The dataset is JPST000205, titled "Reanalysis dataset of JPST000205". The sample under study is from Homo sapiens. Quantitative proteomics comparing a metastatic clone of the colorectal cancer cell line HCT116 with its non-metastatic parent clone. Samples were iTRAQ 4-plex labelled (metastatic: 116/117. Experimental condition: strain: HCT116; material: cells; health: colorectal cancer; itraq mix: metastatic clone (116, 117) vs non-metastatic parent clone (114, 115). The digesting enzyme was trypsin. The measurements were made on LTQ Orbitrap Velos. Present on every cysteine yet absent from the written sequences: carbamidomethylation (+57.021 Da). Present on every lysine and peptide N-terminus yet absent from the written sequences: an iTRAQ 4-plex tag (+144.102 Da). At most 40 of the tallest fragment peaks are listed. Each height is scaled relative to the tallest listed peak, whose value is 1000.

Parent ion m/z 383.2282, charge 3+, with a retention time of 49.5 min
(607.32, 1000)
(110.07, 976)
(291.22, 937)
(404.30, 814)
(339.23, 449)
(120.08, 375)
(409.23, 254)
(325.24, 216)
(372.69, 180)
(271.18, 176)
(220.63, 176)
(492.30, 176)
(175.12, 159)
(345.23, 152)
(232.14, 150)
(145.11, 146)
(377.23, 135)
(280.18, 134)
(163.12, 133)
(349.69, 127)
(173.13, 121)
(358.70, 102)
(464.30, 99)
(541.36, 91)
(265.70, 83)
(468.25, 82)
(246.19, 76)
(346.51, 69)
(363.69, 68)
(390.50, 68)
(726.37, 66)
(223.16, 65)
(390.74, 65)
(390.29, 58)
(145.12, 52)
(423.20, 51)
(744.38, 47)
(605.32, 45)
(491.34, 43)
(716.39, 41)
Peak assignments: 291.22 (y1), 404.30 (y2), 541.36 (y3), 271.18 (y3^2), 232.14 (b1), 345.23 (b2), 492.30 (b3), 607.32 (b4), 744.38 (b5), 372.69 (b5^2), 726.37 (b5-H2O), 363.69 (b5-H2O^2), 464.30 (a3), 716.39 (a5), 377.23 (parent-H2O^3), 110.07 (H immonium), 120.08 (F immonium)
Interpretation: SIFDHIK
P(correct): 99%
Alternatives: -
Mods: only the fixed ones | Error: -1.1 ppm | Intensity explained: 66% | Measured neutral mass: 1146.663 Da | Stretches of unproven order: none